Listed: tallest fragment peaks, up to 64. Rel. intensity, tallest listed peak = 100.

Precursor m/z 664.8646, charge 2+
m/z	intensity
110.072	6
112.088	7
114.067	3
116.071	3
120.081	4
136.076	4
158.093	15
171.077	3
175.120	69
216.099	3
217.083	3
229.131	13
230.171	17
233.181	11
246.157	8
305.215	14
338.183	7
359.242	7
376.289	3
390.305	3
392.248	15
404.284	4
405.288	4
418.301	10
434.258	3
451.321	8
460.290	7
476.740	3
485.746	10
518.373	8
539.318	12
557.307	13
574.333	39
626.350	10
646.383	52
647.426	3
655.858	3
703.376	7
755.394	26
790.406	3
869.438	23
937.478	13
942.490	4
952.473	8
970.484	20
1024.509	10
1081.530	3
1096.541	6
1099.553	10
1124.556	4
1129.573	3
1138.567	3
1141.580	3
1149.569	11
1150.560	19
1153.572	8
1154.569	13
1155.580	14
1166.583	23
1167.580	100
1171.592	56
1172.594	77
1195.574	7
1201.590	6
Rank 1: (+304.21)-SFSENTLAR
ID confidence: 99%
Molecular formula: C51[13C]7H94N14[15N]2O19
Calculated mass: 1327.7057 Da
Species: Mus musculus
Observed mass: 1327.715 Da
Order not shown by the fragments: none
Ions assigned: 175.120 y1 +R, 246.157 y2 +A, 359.242 y3 +L, 460.290 y4 +T, 574.333 y5 +N, 703.376 y6 +E, 790.406 y7 +S, 937.478 y8 +F, 392.248 b1 +(+304.21)-S, 539.318 b2 +F, 626.350 b3 +S, 755.394 b4 +E, 869.438 b5 +N, 970.484 b6 +T, 158.093 y1-NH3, 229.131 y2-NH3, 557.307 y5-NH3, 952.473 b6-H2O, 942.490 a6, 655.858 precursor-H2O(2+), 112.088 immonium R-NH3, 120.081 immonium F, 305.215 intact tag

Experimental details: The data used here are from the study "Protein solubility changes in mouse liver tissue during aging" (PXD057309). This one is from Mus musculus. Conditions of this sample: run type: fraction series; material: liver; fraction: 31. Proteins were proteolysed with trypsin. The measurements used Orbitrap Exploris 480 as the mass spectrometer and HCD for fragmentation.